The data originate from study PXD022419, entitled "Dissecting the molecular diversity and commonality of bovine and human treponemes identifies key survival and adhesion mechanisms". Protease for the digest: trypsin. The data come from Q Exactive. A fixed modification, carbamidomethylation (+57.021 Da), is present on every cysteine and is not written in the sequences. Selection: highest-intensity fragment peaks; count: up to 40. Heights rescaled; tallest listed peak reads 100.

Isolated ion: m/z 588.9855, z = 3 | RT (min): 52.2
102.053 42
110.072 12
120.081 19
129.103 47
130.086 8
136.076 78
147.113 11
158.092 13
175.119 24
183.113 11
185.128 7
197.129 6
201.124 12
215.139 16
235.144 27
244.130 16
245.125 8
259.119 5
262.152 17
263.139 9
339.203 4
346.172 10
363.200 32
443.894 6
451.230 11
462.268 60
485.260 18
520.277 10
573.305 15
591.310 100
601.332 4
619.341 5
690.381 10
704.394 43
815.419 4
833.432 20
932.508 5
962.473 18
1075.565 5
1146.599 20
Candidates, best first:
1. VYDKLALEEIEVTSR, probability 0.99
Modified residues: none
Calculated monoisotopic mass: 1763.9305 Da
Error: +2.3 ppm
Share of listed intensity explained: 76%
Cleavages seen: 11 of 14
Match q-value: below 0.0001
Order not shown by the fragments: V1-Y2, D3-L5
Labelled peaks: y5 = 591.31 | imm Y = 136.08 | y4 = 462.27 | y6 = 704.39 | y3 = 363.20 | a2 = 235.14 | y1 = 175.12 | y10 = 1146.60 | y7 = 833.43 | internal LEEI = 485.26 | y8 = 962.47 | y2 = 262.15 | internal DK = 244.13 | y5-H2O = 573.31 | y1-NH3 = 158.09 | internal VT = 201.12 | internal VT-H2O = 183.11 | b6 = 690.38 | internal YDKL = 520.28 | y3-NH3 = 346.17 | b2 = 263.14 | b2-H2O = 245.13 | internal LA = 185.13 | y9 = 1075.57 | b5 = 619.34 | b8 = 932.51 | b5-H2O = 601.33 | y7-H2O = 815.42